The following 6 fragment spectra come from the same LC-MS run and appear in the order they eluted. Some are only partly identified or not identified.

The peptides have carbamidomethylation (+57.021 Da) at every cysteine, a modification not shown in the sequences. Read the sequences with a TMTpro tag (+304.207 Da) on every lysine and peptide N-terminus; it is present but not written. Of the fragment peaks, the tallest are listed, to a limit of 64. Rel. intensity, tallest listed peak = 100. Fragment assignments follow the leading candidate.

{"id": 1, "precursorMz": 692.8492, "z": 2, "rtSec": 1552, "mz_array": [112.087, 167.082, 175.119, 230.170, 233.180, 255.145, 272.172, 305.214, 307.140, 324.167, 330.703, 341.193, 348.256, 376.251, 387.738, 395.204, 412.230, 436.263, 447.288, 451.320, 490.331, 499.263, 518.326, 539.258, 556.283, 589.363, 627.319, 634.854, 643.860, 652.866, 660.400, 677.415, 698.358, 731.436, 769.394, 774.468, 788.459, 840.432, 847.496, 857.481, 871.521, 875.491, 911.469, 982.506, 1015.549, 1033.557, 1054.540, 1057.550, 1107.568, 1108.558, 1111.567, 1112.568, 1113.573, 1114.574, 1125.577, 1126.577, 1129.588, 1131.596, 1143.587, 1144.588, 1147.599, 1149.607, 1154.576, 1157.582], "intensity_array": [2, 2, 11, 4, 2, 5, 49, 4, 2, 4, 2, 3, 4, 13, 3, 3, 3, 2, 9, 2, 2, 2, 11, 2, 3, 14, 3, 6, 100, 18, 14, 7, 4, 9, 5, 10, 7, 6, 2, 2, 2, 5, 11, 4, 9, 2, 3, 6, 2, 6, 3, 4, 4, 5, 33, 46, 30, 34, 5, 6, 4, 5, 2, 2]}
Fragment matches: 112.087 immonium R-NH3; 175.119 y1; 255.145 y2-NH3; 272.172 y2; 305.214 cleaved tag; 348.256 a1; 376.251 b1; 412.230 y4-H3PO4; 447.288 b2; 490.331 a3; 499.263 y5-H3PO4; 518.326 b3; 556.283 y6-H3PO4; 589.363 b4; 627.319 y7-H3PO4; 643.860 precursor-H3PO4++; 660.400 b5; 698.358 y8-H3PO4; 731.436 b6; 769.394 y9-H3PO4; 788.459 b7; 840.432 y10-H3PO4; 847.496 a8; 857.481 b8-H2O; 875.491 b8; 911.469 y11-H3PO4; 1015.549 b10-H3PO4
Leading candidate: AAAAAAGSGT(ph)PR
Confidence: very strong, 99%
Other possibilities: none close
Modified residues: phosphorylation on T10; Bond coverage: 10 of 11

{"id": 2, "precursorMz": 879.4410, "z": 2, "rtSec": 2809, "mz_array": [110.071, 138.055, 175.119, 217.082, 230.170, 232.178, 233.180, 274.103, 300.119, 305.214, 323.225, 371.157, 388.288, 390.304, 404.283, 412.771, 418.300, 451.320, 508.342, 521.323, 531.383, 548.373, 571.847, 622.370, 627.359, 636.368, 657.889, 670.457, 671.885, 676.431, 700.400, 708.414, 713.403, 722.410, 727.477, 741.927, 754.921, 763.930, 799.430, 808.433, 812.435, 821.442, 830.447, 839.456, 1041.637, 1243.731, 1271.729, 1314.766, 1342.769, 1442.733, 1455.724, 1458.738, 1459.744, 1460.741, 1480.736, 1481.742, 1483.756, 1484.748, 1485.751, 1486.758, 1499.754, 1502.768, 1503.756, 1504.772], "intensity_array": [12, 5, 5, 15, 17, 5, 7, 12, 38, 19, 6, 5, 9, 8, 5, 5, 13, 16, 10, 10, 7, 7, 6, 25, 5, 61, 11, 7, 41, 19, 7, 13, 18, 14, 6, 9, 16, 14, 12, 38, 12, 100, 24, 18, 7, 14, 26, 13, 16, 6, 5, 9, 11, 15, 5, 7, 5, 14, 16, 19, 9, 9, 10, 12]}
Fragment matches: 217.082 y2-H3PO4; 305.214 cleaved tag; 390.304 a1; 418.300 b1; 521.323 b7++; 531.383 b2; 571.847 b8++; 627.359 b9-H2O++; 636.368 b9++; 670.457 b3-NH3; 671.885 b10++; 713.403 b11-H2O++; 722.410 b11++; 727.477 b4-NH3; 763.930 b12-H3PO4++; 830.447 precursor-H3PO4++; 1041.637 b7; 1243.731 a9; 1271.729 b9; 1314.766 a10; 1342.769 b10
Leading candidate: LIRGPAETEATT(ph)D
Confidence: moderate, 80%
Other possibilities: LIRGPAETEAT(ph)TD (very weak, 10%)
Positional isomers that this scan does not fully resolve.

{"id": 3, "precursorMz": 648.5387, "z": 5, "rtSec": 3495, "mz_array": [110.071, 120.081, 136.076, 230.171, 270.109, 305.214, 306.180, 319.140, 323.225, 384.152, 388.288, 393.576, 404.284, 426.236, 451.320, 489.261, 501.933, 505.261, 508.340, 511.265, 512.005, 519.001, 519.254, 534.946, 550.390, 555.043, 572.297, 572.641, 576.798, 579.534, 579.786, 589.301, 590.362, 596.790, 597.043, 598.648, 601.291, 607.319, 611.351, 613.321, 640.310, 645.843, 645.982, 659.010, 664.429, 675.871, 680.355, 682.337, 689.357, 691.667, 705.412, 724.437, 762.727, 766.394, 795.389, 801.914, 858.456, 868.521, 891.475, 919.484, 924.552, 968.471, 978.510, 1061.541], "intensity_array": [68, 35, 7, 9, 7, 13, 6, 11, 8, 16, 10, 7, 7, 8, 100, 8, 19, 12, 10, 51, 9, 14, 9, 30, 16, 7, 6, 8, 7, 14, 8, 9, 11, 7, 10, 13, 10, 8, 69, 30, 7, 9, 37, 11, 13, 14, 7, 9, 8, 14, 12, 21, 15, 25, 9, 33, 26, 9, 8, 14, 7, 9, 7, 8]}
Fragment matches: 110.071 immonium H; 305.214 cleaved tag; 306.180 y2++; 426.236 b5+++; 451.320 y1; 611.351 y2; 645.982 b11+++; 691.667 b12+++; 724.437 y3; 919.484 b11-H3PO4++; 924.552 y5; 968.471 b11++
Leading candidate: RKTS(ph)DANETEDHLESLICK
Confidence: weak, 45%
Other possibilities: RKTSDANET(ph)EDHLESLICK (very weak, 30%); RKT(ph)SDANETEDHLESLICK (very weak, 15%)
Positional isomers that this scan does not fully resolve.

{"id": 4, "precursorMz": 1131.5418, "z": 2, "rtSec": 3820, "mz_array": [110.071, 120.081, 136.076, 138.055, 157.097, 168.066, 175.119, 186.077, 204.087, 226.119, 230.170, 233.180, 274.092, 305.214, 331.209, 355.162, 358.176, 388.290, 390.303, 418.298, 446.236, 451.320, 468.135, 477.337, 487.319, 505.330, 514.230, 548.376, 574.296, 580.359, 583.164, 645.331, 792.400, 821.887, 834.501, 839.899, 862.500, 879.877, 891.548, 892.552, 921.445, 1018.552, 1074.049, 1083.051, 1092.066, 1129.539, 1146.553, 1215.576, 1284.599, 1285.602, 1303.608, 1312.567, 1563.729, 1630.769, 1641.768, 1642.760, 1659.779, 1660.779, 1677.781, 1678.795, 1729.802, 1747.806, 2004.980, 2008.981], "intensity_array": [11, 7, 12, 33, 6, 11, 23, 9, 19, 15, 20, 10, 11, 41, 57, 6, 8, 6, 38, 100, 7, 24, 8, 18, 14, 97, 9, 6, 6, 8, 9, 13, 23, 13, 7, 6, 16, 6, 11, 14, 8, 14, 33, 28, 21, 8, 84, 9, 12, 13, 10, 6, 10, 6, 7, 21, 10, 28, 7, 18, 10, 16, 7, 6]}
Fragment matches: 120.081 immonium F; 136.076 immonium Y; 157.097 int. VG; 175.119 y1; 226.119 int. PQ; 305.214 cleaved tag; 331.209 y3; 355.162 int. PQE; 358.176 int. PPY; 390.303 a1; 418.298 b1; 446.236 y4; 477.337 a2; 487.319 b2-H2O; 505.330 b2; 574.296 y5; 645.331 y6; 792.400 y7; 834.501 a5; 862.500 b5; 921.445 y8; 1018.552 b7-H3PO4; 1146.553 y10; 1215.576 y11-H3PO4; 1659.779 y15-H3PO4
Leading candidate: LSPPYSS(ph)PQEFAQDVGR
Confidence: strong, 95%
Other possibilities: none close
Modified residues: phosphorylation on S7; Bond coverage: 11 of 16

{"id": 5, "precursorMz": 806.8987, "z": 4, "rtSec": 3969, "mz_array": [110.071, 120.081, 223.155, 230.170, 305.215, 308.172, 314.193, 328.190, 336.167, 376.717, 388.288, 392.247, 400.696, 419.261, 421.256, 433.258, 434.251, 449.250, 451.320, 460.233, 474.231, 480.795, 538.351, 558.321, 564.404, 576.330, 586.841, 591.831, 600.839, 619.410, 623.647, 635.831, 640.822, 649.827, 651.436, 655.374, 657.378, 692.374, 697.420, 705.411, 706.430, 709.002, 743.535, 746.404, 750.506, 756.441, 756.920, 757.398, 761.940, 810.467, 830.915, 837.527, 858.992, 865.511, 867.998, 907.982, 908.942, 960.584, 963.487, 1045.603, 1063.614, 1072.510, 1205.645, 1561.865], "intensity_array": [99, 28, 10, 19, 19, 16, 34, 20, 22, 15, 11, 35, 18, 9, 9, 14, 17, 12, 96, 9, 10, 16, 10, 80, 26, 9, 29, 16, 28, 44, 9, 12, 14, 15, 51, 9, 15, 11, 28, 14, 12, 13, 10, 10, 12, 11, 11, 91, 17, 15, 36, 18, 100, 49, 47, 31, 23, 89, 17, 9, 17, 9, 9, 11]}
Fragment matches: 110.071 immonium H; 120.081 immonium F; 305.215 cleaved tag; 400.696 b5++; 451.320 y1; 474.231 b6++; 564.404 y2; 651.436 y3; 750.506 y4; 830.915 b12++; 908.942 b14-H3PO4++
Leading candidate: GHEGDFLIRDSESS(ph)PNDFSVSLK
Confidence: moderate, 75%
Other possibilities: GHEGDFLIRDSES(ph)SPNDFSVSLK (very weak, 10%)
Positional isomers that this scan does not fully resolve.

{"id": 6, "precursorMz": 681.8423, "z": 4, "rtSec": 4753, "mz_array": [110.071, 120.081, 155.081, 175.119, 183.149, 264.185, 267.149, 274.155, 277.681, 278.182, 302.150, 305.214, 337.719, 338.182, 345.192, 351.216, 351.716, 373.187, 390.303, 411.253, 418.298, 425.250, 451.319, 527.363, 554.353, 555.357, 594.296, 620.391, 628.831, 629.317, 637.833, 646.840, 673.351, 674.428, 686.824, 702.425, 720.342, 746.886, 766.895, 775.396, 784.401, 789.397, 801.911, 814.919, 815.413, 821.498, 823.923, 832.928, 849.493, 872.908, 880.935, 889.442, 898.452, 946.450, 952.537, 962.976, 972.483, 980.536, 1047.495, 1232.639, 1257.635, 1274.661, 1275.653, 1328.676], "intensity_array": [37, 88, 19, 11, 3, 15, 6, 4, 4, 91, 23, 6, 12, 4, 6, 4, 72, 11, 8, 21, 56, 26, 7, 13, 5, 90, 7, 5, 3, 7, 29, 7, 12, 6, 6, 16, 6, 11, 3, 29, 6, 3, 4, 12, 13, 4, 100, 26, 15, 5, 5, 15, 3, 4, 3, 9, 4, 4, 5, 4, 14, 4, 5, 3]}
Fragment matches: 110.071 immonium H; 120.081 immonium F; 155.081 int. PG; 175.119 y1; 278.182 b2++; 302.150 int. PGF; 305.214 cleaved tag; 338.182 y2; 351.716 b3++; 373.187 int. PGFA; 390.303 a1; 418.298 b1; 425.250 b4++; 527.363 a2; 555.357 b2; 594.296 y4; 637.833 y11-H3PO4++; 673.351 y12-H3PO4++; 674.428 a3; 686.824 y11++; 702.425 b3; 720.342 y6-H3PO4; 746.886 y13-H3PO4++; 775.396 y14-H3PO4++; 821.498 a4; 823.923 y15-H3PO4++; 849.493 b4; 872.908 y15++; 889.442 y16-H3PO4++; 952.537 a5; 962.976 y17-H3PO4++; 980.536 b5; 1274.661 y11-H3PO4
Leading candidate: LHFFMPGFAPLTSRGS(ph)QQYR
Confidence: moderate, 75%
Other possibilities: LHFFMPGFAPLTS(ph)RGSQQYR (very weak, 15%); LHFFMPGFAPLT(ph)SRGSQQYR (very weak, 5%)
Positional isomers that this scan does not fully resolve.

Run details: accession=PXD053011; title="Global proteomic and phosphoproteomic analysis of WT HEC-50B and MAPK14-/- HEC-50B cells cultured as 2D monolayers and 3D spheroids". In terms of species, the sample is from Homo sapiens. Sample details: strain: HEC-50B; material: cells; time: 12 days culture; extract: phosphopeptides (Fe-NTA enrichment); mixed conditions: wild type and MAPK14 knockout, 2D monolayer and 3D spheroid; fraction: 2. Enzyme used for proteolysis: trypsin. Instrument: Orbitrap Exploris 480 (fragmentation by HCD).